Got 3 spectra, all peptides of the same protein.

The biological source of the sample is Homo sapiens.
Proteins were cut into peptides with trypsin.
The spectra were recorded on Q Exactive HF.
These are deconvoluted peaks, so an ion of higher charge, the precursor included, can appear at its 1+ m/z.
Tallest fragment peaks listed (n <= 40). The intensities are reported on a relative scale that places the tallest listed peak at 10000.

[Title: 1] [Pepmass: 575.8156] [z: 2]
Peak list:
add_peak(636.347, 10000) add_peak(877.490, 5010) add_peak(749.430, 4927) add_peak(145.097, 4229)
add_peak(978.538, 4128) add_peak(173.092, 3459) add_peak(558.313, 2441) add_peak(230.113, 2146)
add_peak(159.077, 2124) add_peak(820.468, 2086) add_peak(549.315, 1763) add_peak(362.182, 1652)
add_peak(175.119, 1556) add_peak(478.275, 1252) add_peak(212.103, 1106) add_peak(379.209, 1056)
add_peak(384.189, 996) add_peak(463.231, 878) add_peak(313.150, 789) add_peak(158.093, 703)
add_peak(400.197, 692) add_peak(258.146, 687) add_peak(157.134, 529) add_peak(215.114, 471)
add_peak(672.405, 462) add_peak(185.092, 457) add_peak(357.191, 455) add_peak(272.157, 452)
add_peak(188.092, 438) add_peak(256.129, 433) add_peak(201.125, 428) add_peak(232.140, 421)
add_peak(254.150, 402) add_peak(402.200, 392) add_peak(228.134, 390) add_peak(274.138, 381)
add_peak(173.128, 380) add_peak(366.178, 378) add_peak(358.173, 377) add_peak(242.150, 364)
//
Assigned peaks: 175.12 y1, 232.14 y2, 379.21 y3, 478.28 y4, 549.32 y5, 636.35 y6, 749.43 y7, 820.47 y8, 877.49 y9, 978.54 y10, 173.09 b2, 274.14 b3, 402.20 b5, 158.09 y1-NH3, 215.11 y2-NH3, 362.18 y3-NH3, 256.13 b3-H2O, 313.15 b4-H2O, 384.19 b5-H2O, 145.10 a2, 159.08 int(TG), 173.13 int(IS-CO), 201.13 int(IS), 212.10 int(ATG-H2O), 230.11 int(ATG), 242.15 int(GAI), 258.15 int(SAV)
Peptide call: TATGAISAVFGR (0.99)

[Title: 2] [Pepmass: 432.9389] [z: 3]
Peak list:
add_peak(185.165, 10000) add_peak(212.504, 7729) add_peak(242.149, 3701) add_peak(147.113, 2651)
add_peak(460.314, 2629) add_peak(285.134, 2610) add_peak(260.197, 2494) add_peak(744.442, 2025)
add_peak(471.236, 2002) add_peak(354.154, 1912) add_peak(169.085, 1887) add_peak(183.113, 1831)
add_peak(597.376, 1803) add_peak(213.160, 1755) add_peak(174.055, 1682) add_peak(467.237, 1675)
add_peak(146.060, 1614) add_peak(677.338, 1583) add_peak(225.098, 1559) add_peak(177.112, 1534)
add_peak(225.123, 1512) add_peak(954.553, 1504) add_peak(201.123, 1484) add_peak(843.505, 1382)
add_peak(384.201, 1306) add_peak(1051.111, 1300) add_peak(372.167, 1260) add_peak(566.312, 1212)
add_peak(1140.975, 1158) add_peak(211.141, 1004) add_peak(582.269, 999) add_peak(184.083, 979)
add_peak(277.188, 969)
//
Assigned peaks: 147.11 y1, 260.20 y2, 460.31 y4, 597.38 y5, 744.44 y6, 843.51 y7, 213.16 b2, 954.55 y8-NH3, 185.17 a2, 354.15 int(FHS-H2O), 372.17 int(FHS), 384.20 int(VFH), 471.24 int(VFHS)
Peptide call: IVLQVFHSLLK (0.99)

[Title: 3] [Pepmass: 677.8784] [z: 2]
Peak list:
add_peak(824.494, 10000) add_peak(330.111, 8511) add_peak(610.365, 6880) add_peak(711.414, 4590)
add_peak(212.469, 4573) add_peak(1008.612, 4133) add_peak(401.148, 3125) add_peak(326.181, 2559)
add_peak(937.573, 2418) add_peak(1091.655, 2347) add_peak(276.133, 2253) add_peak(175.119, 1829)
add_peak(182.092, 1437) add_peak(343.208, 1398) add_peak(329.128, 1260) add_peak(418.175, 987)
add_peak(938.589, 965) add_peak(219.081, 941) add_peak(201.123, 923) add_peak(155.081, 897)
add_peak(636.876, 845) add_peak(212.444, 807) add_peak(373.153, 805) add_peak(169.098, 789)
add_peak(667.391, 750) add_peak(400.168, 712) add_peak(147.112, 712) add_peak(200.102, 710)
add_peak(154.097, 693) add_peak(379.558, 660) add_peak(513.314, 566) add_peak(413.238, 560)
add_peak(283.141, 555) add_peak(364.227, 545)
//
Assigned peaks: 175.12 y1, 343.21 y3, 513.31 y5, 610.37 y6, 711.41 y7, 824.49 y8, 937.57 y9, 1008.61 y10, 200.10 b2, 418.18 b4, 326.18 y3-NH3, 1091.66 y11-CH4SO, 182.09 b2-H2O, 283.14 b3-CH4SO, 329.13 b3-H2O, 330.11 b3-NH3, 400.17 b4-H2O, 401.15 b4-NH3, 169.10 int(PA), 219.08 int(AM[+15.9949])
Peptide call: QAM[+15.9949]AILTPAVPAR (0.99)

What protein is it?
Transformation/transcription domain-associated protein (TRRAP, Q9Y4A5).